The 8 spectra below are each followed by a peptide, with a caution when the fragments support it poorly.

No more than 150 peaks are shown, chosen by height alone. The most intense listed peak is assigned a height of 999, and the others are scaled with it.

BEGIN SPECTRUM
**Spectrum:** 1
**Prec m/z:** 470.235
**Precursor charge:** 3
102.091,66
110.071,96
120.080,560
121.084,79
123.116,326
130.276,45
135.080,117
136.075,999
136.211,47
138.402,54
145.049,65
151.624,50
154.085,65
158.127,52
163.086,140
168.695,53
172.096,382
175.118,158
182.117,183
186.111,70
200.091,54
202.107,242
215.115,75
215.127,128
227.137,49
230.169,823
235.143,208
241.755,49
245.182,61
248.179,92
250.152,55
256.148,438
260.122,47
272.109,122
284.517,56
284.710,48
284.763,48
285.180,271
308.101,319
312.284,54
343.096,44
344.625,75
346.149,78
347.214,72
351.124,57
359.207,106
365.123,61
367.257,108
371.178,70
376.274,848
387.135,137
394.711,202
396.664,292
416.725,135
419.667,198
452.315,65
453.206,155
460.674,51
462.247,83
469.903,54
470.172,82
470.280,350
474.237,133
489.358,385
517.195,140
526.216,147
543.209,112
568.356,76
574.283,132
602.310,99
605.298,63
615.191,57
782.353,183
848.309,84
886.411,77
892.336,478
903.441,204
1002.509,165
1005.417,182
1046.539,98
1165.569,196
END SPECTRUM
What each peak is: -
Best hit: no peptide assigned

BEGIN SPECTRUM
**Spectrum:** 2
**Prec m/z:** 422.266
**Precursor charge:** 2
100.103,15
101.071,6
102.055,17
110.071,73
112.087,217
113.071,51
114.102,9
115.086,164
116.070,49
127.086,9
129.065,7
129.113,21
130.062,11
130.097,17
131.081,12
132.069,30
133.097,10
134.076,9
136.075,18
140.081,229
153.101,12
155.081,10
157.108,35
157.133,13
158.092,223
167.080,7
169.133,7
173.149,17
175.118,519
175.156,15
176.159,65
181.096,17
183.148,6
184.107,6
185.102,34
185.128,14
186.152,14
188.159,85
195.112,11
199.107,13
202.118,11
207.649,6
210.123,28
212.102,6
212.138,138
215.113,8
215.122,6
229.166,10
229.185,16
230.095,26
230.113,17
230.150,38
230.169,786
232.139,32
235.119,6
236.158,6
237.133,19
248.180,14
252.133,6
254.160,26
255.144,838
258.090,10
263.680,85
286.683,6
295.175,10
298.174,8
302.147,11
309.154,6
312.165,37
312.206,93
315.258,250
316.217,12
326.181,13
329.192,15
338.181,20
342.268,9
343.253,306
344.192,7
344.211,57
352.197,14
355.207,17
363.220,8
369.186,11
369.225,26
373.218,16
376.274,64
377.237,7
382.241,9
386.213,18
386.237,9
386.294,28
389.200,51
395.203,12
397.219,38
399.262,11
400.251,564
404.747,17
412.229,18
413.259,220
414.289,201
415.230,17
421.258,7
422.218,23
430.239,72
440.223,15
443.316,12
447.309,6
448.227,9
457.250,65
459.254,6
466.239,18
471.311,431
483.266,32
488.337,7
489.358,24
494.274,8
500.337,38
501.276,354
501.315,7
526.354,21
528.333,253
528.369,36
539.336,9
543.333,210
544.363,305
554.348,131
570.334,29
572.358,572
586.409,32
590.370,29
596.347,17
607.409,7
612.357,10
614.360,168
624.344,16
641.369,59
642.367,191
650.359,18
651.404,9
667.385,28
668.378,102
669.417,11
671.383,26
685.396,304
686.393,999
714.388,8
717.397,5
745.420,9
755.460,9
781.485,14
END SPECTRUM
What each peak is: -
Best hit: unassigned

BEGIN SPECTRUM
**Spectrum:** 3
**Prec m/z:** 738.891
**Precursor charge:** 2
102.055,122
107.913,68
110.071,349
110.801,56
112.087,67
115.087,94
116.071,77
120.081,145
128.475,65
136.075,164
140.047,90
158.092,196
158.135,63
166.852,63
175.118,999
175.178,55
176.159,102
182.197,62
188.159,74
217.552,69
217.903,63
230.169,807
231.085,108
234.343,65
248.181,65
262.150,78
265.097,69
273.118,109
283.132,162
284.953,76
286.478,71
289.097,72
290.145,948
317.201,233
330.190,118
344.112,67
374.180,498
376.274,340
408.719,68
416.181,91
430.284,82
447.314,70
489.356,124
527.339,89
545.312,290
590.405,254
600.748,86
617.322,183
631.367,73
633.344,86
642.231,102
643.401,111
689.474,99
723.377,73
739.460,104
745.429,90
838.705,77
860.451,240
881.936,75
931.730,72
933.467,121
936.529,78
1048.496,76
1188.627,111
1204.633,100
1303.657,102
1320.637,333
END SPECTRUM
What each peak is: y1+ (175.118) | y2+ (290.145) | y5+ (617.322) | b1+ (317.201) | b2+ (430.284) | b3+ (545.312) | b5+ (745.429) | b6+ (860.451) | y1-NH3+ (158.092) | y2-NH3+ (273.118) | Imm-R-NH3 (112.087) | cleaved tag (230.169)
Best hit: [+229.1629]-SLDSLDVLDDR
Probability correct: 90%

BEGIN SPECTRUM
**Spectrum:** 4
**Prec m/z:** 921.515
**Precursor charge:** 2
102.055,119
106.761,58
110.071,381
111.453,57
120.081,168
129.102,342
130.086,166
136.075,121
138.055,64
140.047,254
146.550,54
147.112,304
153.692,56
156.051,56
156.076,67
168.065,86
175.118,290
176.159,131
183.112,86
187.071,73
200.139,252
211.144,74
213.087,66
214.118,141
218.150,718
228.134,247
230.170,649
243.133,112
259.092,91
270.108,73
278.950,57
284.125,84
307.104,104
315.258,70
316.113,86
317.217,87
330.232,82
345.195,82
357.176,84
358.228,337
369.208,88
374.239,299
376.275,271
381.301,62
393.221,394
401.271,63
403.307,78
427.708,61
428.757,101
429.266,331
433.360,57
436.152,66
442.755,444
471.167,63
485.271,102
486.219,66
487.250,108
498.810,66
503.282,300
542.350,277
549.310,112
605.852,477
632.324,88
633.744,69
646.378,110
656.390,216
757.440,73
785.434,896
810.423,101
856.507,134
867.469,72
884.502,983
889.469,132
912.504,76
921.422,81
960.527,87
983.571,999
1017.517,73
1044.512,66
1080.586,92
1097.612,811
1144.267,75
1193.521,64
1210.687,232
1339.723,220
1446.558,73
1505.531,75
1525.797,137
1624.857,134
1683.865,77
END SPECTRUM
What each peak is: -
Best hit: not identified

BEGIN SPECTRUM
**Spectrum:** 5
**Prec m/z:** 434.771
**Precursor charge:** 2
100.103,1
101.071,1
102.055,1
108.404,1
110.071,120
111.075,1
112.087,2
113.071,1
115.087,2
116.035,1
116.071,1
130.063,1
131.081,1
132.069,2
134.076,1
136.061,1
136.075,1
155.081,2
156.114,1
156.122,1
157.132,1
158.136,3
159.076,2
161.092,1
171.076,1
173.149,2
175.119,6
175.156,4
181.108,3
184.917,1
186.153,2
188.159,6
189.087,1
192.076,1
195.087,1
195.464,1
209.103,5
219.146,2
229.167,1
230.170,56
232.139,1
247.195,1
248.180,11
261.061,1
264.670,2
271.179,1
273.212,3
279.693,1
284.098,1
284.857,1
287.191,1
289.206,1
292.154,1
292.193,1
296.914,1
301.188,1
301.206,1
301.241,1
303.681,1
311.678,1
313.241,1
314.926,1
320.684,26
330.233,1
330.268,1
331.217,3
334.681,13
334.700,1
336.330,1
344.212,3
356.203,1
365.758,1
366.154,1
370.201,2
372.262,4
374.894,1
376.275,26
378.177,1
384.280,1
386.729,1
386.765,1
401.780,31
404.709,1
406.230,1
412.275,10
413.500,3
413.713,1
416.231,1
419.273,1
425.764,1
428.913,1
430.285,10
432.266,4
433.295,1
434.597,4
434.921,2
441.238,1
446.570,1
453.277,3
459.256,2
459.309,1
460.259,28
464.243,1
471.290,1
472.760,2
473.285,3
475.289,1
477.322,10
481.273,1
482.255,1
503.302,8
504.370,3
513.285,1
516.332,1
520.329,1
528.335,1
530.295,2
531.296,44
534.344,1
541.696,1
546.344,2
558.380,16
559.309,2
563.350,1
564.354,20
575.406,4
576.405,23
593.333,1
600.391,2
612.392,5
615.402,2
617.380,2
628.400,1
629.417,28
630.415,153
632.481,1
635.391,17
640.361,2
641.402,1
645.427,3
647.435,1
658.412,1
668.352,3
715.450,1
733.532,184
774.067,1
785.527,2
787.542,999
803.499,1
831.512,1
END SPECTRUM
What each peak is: -
Best hit: no confident match

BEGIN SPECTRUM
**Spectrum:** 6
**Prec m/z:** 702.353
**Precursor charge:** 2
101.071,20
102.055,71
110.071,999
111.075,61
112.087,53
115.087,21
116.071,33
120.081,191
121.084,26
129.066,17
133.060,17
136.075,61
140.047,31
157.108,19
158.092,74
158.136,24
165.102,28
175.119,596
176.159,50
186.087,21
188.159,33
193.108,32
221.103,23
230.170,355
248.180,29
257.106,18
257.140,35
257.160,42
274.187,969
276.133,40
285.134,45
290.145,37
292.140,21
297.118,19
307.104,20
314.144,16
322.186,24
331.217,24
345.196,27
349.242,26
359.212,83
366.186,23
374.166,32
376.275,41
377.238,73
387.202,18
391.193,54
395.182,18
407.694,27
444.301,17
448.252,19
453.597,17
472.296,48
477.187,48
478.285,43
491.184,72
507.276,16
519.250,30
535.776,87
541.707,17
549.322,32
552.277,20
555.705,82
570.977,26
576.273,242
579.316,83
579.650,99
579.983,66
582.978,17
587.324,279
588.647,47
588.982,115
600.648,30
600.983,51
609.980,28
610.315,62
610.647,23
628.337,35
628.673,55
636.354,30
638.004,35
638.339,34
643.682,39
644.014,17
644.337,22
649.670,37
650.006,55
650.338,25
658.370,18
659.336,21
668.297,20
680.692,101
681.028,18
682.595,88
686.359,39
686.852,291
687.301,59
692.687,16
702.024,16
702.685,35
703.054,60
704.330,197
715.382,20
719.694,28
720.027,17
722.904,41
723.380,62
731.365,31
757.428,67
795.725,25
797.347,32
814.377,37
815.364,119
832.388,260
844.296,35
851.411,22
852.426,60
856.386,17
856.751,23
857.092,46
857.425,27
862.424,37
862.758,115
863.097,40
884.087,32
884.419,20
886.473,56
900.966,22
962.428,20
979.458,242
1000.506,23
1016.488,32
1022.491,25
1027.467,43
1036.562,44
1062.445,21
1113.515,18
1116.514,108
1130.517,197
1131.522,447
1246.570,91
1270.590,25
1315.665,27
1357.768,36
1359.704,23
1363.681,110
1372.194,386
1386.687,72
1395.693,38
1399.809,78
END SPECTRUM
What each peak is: y1+ (175.119) | y2+ (274.187) | y4+ (552.277) | y9+ (1027.467) | b1+ (377.238) | b2+ (478.285) | b3+ (549.322) | b4+ (636.354) | b5+ (723.380) | b6+ (852.426) | b8+ (1130.517) | y1-H2O+ (157.108) | y1-NH3+ (158.092) | y2-NH3+ (257.160) | a1+ (349.242) | Imm-E (102.055) | Imm-R-NH3 (112.087) | Imm-F (120.081) | Imm-Y (136.075) | cleaved tag (230.170) | Imm-F isotope (121.084)
Best hit: [+229.1629]-FTASSEYDVR
Probability correct: 90%

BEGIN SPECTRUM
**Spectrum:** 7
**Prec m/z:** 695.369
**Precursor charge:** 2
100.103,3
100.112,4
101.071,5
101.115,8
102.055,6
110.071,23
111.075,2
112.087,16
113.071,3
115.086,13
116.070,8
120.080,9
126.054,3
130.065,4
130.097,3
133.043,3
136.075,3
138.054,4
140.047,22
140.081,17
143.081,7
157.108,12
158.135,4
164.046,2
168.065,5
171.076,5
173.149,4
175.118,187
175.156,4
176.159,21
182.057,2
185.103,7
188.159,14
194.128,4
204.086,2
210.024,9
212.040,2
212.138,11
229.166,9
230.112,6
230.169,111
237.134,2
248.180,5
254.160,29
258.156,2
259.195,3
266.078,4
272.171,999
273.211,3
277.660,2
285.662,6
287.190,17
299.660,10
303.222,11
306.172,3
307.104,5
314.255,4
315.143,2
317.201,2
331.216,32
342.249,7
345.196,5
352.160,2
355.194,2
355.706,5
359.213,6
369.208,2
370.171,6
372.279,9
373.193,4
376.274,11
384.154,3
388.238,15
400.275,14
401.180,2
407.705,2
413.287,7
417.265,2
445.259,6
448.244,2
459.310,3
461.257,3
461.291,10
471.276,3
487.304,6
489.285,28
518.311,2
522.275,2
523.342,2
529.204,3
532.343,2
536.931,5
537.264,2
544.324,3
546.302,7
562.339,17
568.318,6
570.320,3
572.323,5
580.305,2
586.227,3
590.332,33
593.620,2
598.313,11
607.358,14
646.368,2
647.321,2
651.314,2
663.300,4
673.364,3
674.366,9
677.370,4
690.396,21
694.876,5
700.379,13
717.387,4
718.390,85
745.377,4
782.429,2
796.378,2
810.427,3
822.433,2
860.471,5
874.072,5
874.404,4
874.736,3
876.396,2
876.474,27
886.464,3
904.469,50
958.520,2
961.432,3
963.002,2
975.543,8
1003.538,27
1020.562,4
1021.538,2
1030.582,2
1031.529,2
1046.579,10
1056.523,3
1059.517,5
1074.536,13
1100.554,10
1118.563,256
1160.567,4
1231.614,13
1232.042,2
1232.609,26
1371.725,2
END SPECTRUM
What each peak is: y1+ (175.118) | y2+ (272.171) | y9+ (1059.517) | b1+ (331.216) | b2+ (388.238) | b3+ (489.285) | b4+ (590.332) | b5+ (718.390) | b6+ (904.469) | b7+ (1003.538) | b8+ (1118.563) | y1-H2O+ (157.108) | y2-H2O+ (254.160) | y3-NH3+ (370.171) | b3-H2O+ (471.276) | b4-H2O+ (572.323) | b5-H2O+ (700.379) | b6-H2O+ (886.464) | b8-H2O+ (1100.554) | a1+ (303.222) | a3+ (461.291) | a4+ (562.339) | a5+ (690.396) | a6+ (876.474) | a7+ (975.543) | int. TQ (230.112) | int. QW (315.143) | int. WVD (401.180) | Imm-Q (101.071) | Imm-R-NH3 (112.087) | cleaved tag (230.169)
Best hit: [+229.1629]-TGTTQWVDPR
Probability correct: 98%

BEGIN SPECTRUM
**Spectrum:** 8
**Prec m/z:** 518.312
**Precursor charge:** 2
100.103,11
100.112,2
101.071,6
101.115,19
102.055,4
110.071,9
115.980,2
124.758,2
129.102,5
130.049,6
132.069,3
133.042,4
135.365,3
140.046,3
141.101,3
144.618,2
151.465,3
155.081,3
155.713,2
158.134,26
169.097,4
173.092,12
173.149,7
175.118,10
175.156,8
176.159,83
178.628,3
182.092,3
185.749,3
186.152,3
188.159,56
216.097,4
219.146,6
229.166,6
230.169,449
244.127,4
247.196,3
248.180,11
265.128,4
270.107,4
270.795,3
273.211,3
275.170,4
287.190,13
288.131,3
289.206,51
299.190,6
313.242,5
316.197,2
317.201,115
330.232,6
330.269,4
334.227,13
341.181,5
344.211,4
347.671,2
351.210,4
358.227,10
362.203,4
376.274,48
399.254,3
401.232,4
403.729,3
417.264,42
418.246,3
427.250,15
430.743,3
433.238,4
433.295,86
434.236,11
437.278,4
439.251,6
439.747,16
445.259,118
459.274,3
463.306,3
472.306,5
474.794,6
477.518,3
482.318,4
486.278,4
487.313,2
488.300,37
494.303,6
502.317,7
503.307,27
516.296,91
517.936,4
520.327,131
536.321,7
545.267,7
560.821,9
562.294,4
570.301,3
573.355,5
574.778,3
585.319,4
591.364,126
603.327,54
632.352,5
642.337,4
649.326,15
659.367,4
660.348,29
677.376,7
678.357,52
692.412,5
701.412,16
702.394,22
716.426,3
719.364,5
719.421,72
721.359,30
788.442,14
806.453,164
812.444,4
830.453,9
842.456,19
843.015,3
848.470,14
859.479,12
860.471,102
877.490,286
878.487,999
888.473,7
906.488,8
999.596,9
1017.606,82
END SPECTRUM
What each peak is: y1+ (376.274) | y2+ (433.295) | y3+ (520.327) | y4+ (591.364) | y6+ (719.421) | b1+ (317.201) | b3+ (445.259) | b4+ (516.296) | b5+ (603.327) | b6+ (660.348) | y3-H2O+ (502.317) | y4-H2O+ (573.355) | y6-H2O+ (701.412) | y6-NH3+ (702.394) | y6-H2O++ (351.210) | b3-H2O+ (427.250) | b5-H2O+ (585.319) | b6-H2O+ (642.337) | a1+ (289.206) | a3+ (417.264) | a4+ (488.300) | a6+ (632.352) | int. GAS (216.097) | cleaved tag (230.169)
Best hit: [+229.1629]-SAGASGK[+229.1629]
Probability correct: 50%
Runners-up: [+229.1629]-SAAGSGK[+229.1629] (10%)
The order of two neighbouring residues is in doubt.

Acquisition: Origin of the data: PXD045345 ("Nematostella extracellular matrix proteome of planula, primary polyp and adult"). Derived from Nematostella vectensis. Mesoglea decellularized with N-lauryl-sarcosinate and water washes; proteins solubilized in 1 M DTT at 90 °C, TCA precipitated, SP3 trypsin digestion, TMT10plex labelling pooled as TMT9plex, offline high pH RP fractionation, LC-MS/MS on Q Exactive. Proteolysis was carried out with trypsin. MS instrument: Q Exactive.